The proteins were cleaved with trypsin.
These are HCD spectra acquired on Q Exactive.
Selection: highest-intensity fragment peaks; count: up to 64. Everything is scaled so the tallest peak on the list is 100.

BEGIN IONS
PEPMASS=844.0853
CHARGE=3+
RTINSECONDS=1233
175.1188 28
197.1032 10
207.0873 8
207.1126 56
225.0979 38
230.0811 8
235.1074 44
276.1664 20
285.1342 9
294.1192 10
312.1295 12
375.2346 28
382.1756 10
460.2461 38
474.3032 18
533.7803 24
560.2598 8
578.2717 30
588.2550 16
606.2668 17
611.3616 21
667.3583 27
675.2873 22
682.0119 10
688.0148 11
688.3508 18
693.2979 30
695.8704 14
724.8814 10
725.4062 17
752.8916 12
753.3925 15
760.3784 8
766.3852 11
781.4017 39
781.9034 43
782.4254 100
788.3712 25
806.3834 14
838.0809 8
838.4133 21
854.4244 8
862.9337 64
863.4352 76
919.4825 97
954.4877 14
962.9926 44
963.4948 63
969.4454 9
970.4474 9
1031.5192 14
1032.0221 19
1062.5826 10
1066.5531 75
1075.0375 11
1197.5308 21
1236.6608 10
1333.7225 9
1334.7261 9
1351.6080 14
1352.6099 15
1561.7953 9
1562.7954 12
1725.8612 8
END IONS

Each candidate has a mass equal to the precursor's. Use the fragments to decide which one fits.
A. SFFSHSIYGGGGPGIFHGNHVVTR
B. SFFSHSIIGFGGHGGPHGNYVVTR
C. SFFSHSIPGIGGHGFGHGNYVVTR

It is A, SFFSHSIYGGGGPGIFHGNHVVTR.

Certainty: almost certain, 99%
What each peak is: y1 (175.1188), int. SH-28 (197.1032), int. SH-18 (207.0873), a2 (207.1126), int. SH (225.0979), b2 (235.1074), y2 (276.1664), int. FH (285.1342), int. SHS-18 (294.1192), int. SHS (312.1295), y3 (375.2346), b3 (382.1756), y8^2 (460.2461), y4 (474.3032), y9^2 (533.7803), a5 (578.2717), b5-18 (588.2550), b5 (606.2668), y5 (611.3616), y12^2 (667.3583), b6-18 (675.2873), b6 (693.2979), y13^2 (695.8704), y6 (725.4062), y15^2 (752.8916), y15^2 13C (753.3925), y16^2 (781.4017), y16^2 13C (781.9034), y7 (782.4254), b7-18 (788.3712), b7 (806.3834), precursor-18^3 (838.0809), precursor-17^3 (838.4133), y17-17^2 (854.4244), y17^2 (862.9337), y17^2 13C (863.4352), y8 (919.4825), y19^2 (962.9926), y19^2 13C (963.4948), b8 (969.4454), b8 13C (970.4474), y20^2 (1031.5192), y20^2 13C (1032.0221), y9 (1066.5531), y21^2 (1075.0375), b12 (1197.5308), y11 (1236.6608), y12 (1333.7225), y12 13C (1334.7261), b14 (1351.6080), b14 13C (1352.6099), y16 (1561.7953), y16 13C (1562.7954)